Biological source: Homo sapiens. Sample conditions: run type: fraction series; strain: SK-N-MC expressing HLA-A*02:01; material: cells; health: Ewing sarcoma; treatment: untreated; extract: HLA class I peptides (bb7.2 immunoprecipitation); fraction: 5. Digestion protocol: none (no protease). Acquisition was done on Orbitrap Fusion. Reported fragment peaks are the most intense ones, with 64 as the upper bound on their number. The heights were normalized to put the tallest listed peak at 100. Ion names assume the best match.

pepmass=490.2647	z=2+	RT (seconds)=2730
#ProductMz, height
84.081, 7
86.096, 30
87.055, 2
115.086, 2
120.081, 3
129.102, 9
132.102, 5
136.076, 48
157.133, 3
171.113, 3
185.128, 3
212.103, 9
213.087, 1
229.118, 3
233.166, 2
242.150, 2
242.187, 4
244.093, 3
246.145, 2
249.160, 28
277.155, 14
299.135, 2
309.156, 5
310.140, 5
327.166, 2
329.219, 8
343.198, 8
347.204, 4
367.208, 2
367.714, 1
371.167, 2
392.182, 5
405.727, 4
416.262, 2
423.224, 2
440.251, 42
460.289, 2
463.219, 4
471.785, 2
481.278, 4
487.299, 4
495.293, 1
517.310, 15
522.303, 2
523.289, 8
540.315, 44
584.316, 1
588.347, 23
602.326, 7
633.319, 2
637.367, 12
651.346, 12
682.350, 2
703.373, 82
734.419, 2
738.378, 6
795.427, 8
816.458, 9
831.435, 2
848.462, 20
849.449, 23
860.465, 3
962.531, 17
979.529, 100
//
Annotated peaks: y3 at 347.20 | y4 at 460.29 | y5 at 517.31 | y6 at 588.35 | y7 at 703.37 | y8 at 816.46 | b2 at 277.16 | b3 at 392.18 | b4 at 463.22 | b6 at 633.32 | b8 at 860.47 | a2 at 249.16 | int AGL at 242.15 | int DAG at 244.09 | immonium L/I at 86.10 | immonium Y at 136.08
Best match: YLDAGLART [99%]
Mods: none
Calculated mass: 978.5134 Da
Precursor mass error: +1.4 ppm
Intensity explained: 39%
Bonds covered: 7 of 8
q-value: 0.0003
From protein: Large ribosomal subunit protein uL18 (RPL5, P46777)
Protein positions: 145-153
Species: Homo sapiens
Neutral mass: 978.515 Da
Probable co-eluting peptide: KLSPNPPNL [z=2] - y1 at 132.10 | b2 at 242.19 | y2 at 246.15 | b3 at 329.22 | y3 at 343.20 | y4 at 440.25 | b5 at 540.32 | b6 at 637.37 | y6 at 651.35 | b7 at 734.42 | y7 at 738.38 | b8 at 848.46